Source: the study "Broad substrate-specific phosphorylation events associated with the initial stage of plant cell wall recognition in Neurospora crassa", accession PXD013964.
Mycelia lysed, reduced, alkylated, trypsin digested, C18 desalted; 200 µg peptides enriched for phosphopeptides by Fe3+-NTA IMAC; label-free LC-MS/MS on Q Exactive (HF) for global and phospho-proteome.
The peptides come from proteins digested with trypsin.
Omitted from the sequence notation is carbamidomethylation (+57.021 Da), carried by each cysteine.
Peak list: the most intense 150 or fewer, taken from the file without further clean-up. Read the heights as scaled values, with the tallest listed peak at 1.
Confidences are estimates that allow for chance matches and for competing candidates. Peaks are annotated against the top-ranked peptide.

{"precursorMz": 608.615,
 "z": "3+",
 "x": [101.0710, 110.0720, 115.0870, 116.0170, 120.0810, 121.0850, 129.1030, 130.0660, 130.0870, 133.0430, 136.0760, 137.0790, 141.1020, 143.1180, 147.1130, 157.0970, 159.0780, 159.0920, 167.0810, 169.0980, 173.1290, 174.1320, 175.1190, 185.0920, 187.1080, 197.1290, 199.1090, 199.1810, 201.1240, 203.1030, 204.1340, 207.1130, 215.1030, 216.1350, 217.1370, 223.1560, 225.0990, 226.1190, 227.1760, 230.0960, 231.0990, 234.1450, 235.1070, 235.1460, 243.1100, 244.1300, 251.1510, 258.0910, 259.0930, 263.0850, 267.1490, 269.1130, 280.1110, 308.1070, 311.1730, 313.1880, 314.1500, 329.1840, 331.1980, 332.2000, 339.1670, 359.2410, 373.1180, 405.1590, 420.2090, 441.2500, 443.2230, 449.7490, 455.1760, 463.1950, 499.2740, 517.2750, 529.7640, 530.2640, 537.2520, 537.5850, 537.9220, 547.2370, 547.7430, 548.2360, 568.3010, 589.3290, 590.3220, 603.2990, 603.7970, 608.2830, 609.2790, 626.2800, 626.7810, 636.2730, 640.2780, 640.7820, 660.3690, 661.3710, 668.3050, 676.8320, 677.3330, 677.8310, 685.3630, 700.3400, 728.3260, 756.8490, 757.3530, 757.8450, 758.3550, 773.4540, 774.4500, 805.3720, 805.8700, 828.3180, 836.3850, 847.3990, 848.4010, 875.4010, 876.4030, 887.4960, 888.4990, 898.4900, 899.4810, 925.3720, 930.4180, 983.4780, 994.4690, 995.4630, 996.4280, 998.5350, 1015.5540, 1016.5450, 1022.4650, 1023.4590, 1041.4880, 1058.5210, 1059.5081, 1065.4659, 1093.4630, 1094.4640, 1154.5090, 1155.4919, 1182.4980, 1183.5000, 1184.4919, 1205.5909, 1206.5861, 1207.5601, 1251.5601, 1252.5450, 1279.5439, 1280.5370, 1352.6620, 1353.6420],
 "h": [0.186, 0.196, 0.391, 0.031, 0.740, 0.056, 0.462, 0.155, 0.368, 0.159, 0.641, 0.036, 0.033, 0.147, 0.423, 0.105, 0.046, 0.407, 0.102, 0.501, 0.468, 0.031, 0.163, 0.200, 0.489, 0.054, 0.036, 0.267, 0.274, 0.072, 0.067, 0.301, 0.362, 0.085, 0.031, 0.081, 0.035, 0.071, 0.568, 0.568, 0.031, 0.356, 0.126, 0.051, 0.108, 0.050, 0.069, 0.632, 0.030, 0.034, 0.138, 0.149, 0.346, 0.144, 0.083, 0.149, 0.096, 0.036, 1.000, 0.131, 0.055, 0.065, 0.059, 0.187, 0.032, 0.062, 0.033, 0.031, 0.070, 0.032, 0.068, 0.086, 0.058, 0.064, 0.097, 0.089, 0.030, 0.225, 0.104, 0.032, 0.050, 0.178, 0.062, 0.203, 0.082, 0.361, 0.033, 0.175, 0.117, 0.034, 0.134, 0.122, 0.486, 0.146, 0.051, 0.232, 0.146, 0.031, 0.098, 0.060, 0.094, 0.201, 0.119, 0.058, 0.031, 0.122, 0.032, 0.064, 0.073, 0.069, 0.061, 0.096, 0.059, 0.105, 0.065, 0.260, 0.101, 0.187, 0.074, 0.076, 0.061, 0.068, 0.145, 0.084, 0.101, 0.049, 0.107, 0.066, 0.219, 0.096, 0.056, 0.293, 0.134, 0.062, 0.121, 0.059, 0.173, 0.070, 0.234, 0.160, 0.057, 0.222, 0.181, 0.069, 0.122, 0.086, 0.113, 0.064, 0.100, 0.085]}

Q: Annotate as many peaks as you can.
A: 147.1130 is y1 +K, 234.1450 is y2 +S, 331.1980 is y3 +P, 517.2750 is y4 +W, 685.3630 is y6 +PA, 898.4900 is y8 +GR, 449.7490 is y8++, 1058.5210 is y9 +C, 529.7640 is y9++, 1205.5909 is y10 +F, 603.2990 is y10++, 1352.6620 is y11 +F, 676.8320 is y11++, 756.8490 is y12++ +C, 805.3720 is y13++ +P, 537.2520 is y13+++, 215.1030 is b2 +VD, 129.1030 is y1-H2O, 130.0870 is y1-NH3, 216.1350 is y2-H2O, 313.1880 is y3-H2O, 157.0970 is y3-H2O++, 1041.4880 is y9-NH3, 187.1080 is a2, 373.1180 is internal-DPC, 405.1590 is internal-PCF, 455.1760 is internal-CFF, 120.0810 is immonium F, 133.0430 is immonium C(cam), 159.0920 is immonium W, 121.0850 is immonium F iso1, 217.1370 is y2-H2O iso1, 235.1460 is y2 iso1, 332.2000 is y3 iso1, 530.2640 is y9++ iso1, 537.5850 is y13+++ iso1, 537.9220 is y13+++ iso2, 603.7970 is y10++ iso1, 677.3330 is y11++ iso1, 677.8310 is y11++ iso2, 757.3530 is y12++ iso1, 805.8700 is y13++ iso1, 1206.5861 is y10 iso1

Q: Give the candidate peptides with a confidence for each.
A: VDPCFFCGRPAWPSK
Confidence: very high, 99%